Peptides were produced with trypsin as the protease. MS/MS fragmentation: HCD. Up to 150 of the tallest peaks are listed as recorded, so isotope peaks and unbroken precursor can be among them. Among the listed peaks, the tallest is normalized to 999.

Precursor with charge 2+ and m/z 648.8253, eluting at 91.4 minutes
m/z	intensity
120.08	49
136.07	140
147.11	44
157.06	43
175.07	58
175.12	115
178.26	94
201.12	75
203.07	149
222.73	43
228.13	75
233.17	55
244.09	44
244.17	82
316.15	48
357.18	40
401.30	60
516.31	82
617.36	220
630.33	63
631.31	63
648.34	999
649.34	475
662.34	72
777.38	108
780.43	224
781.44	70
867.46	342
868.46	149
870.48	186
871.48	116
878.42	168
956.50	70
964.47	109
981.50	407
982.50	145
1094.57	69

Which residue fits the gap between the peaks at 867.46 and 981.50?
The residue matching the gap of 114.04 is asparagine (N), residue mass 114.04.

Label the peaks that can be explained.
- 136.07: immonium Y
- 175.07: a2
- 175.12: y1
- 203.07: b2
- 228.13: int LN
- 316.15: b3
- 516.31: y4
- 617.36: y5
- 780.43: y6
- 781.44: y6 isotope
- 867.46: y7
- 868.46: y7 isotope
- 964.47: y8-NH3
- 981.50: y8
- 1094.57: y9

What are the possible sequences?
1) SDLNSYTDLLR (99%)